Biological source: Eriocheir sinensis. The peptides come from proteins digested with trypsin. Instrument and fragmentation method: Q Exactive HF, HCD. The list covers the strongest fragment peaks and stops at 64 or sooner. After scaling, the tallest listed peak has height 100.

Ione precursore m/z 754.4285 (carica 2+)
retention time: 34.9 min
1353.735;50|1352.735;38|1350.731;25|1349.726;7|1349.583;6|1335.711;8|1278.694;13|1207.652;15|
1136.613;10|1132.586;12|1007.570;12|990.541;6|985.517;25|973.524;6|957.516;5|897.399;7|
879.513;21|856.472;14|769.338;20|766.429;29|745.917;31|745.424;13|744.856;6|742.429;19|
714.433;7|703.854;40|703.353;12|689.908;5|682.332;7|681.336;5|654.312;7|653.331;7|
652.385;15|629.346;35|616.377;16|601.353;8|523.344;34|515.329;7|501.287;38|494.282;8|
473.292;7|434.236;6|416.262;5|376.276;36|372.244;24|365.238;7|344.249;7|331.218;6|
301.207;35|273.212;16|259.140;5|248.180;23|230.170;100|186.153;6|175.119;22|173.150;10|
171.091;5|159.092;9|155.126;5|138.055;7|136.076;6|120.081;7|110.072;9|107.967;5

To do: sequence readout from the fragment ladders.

The 2+ precursor at m/z 754.4285 corresponds to a neutral mass of 1506.842 Da.

In the y series, reading runs from the C-terminus and begins at water plus a proton (19.018):
y1 376.276: +357.258 = K(+229.16)
y2 523.344: +147.068 = F
y3 652.385: +129.041 = E
y4 766.429: +114.044 = N
y5 879.513: +113.084 = L/I
y6 1007.570: +128.057 = Q
y7 1136.613: +129.043 = E
y8 1207.652: +71.039 = A
Subtract the last y ion from the whole peptide (MH+): 300.20 = A with the terminal +229.16

b series, N-terminal residue first, counted from a proton (1.007):
b1 301.207: +300.200 = A with the terminal +229.16
b2 372.244: +71.037 = A
b3 501.287: +129.043 = E
b4 629.346: +128.059 = Q
b5 742.429: +113.083 = L/I
b6 856.472: +114.043 = N
b7 985.517: +129.045 = E
b8 1132.586: +147.069 = F
Gap from the last b ion to MH+ - H2O: 357.25 = K(+229.16)

Peptide: [TMT6plex]-AAEQLNEFK[TMT6plex] | calculated mass: 1506.845 Da. The mass differences alone cannot distinguish L from I.

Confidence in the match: confident
Peaks accounted for:
whole tag	230.170
b3	501.287
y1	376.276
b4	629.346
b1	301.207
y2	523.344
p-NH3++	745.917
y4	766.429
b7	985.517
b2	372.244
y5	879.513
b5	742.429
a1	273.212
y3	652.385
y8	1207.652
b6	856.472
p-H2O++	745.424
y6	1007.570
b8	1132.586
y7	1136.613
a4	601.353
immonium F	120.081
a5	714.433
a2	344.249
a3	473.292
y6-NH3	990.541
a7	957.516